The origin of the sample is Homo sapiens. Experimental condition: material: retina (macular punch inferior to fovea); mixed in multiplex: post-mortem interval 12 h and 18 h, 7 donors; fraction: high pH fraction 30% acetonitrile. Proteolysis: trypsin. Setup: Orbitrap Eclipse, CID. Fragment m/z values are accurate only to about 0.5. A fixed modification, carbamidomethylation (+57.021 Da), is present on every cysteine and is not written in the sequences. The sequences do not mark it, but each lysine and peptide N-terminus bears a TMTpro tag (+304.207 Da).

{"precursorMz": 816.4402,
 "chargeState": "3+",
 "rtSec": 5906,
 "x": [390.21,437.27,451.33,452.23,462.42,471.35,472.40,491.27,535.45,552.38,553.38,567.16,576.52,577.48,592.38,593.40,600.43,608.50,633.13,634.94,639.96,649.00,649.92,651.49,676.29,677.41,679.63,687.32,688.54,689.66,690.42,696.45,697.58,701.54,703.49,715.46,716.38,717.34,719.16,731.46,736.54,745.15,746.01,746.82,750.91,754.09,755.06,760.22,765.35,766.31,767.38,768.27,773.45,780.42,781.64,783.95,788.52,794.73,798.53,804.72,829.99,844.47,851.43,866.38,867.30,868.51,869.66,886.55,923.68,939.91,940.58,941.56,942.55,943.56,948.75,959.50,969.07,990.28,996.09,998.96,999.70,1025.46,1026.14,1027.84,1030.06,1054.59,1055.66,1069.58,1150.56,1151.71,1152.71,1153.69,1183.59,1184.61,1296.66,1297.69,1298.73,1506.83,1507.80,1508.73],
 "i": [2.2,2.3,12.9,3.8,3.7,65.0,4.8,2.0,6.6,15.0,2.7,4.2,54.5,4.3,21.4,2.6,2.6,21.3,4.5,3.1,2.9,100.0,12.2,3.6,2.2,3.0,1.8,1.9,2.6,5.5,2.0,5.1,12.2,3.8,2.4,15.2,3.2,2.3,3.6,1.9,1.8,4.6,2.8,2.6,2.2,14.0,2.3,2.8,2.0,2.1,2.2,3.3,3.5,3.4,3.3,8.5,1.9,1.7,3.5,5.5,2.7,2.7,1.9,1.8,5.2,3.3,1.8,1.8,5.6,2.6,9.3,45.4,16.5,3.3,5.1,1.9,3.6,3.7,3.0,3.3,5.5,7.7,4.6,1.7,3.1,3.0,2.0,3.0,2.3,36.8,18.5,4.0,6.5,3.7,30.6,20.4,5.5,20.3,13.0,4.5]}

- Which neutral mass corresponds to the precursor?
  2446.299 Da, found by subtracting 1.00728 from the m/z and multiplying the difference by 3.

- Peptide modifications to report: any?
  Negative.

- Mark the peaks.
  y1 +K = 451.33; y2 +T = 552.38; y3 +Y = 715.46; y4 +E = 844.47; y5 +P = 941.56; y5^2 = 471.35; y6 +L = 1054.59; y7 +P = 1151.71; y7^2 = 576.52; b3 +FED = 696.45; b5 +LM = 940.58; b6 +E = 1069.58; b7 +N = 1183.59; b7^2 = 592.38; b8 +L = 1296.66; b8^2 = 649.00; b9^2 +P = 697.58; b10 +L = 1506.83; b10^2 = 754.09; y3 isotope = 716.38; y5 isotope = 942.55; y6 isotope = 1055.66; y7 isotope = 1152.71; b7 isotope = 1184.61; b8 isotope = 1297.69

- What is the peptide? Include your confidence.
  FEDLMENLPLPEYTK
Confidence in the match: 0.99

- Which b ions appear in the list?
  b3, b5, b6, b7, b8, b9 and b10.

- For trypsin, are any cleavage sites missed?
  None were missed.